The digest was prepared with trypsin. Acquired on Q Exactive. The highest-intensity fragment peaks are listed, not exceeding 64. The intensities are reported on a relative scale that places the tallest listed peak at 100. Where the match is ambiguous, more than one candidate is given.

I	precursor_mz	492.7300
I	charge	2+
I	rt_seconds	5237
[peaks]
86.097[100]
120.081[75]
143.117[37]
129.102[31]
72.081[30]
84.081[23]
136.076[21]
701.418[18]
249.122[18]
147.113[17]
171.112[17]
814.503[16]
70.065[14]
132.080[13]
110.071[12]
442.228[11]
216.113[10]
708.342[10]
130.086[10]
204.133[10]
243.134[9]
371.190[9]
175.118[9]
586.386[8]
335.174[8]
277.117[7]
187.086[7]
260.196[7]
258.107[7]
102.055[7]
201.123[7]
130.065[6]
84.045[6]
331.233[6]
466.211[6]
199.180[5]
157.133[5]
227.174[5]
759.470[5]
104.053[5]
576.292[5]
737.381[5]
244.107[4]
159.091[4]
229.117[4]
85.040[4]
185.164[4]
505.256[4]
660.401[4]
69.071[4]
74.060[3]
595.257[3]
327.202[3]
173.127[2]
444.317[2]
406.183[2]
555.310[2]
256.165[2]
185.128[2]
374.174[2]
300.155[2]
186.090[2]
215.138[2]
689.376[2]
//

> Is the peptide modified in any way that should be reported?
No, none to report.

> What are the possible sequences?
FELEMMGK
Chance of being right: 0.99

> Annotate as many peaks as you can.
147.113 [y1], 204.133 [y2], 335.174 [y3], 466.211 [y4], 595.257 [y5], 708.342 [y6], 277.117 [b2], 129.102 [y1-H2O], 130.086 [y1-NH3], 249.122 [a2], 374.174 [int. LEM], 84.045 [Imm-E-H2O], 84.081 [Imm-K-NH3], 86.097 [Imm-L/I], 102.055 [Imm-E], 104.053 [Imm-M], 120.081 [Imm-F]
Probably mixed in: AVIDAALALK, 2+, precursor 492.81. Ions: 171.112 [b2], 260.196 [y2], 331.233 [y3], 444.317 [y4], 586.386 [y6], 701.418 [y7], 814.503 [y8]